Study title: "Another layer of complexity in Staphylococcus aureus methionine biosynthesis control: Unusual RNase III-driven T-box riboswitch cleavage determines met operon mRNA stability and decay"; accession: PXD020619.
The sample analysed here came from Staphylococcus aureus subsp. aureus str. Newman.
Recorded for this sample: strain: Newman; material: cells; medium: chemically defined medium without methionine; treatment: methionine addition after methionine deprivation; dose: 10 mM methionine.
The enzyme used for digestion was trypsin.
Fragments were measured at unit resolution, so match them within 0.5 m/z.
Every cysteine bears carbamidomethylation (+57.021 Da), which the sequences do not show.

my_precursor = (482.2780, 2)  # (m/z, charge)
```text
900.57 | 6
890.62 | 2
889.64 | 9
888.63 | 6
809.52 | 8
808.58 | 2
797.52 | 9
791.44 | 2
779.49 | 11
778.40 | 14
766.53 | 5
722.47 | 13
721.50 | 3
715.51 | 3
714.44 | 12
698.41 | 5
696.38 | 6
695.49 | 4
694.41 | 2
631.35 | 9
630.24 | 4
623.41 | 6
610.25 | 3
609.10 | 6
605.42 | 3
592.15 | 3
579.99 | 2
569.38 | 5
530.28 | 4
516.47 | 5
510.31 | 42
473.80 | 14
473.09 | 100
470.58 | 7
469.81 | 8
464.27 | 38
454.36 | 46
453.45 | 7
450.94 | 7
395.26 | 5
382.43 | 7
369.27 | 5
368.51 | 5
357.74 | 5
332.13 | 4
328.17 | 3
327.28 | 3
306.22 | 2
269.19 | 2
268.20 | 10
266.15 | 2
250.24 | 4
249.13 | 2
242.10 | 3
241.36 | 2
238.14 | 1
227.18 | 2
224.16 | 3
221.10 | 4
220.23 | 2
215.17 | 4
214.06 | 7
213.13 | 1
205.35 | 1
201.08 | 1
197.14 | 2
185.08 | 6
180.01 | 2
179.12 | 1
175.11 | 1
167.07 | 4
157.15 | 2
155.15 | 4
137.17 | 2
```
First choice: R(+10.01)VEDLVGR(+10.01) (very high, 99%)
Formula: C27[13C]12H70N6[15N]8O13 | Mass error: +0.2 ppm | Matched intensity: 43% | Backbone bonds with an ion: 6 of 7 | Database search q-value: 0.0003 | Protein: Glutamate synthase, large subunit (gltB, A0A0H3KEH4) | Taxon: Staphylococcus aureus | Order taken from the database: G7-R8
Peak labels: 224.16 y2-H2O; 266.15 b2; 395.26 b3; 454.36 y4; 473.09 parent-H2O++; 510.31 b4; 569.38 y5; 605.42 b5-H2O; 623.41 b5; 698.41 y6; 722.47 b6; 797.52 y7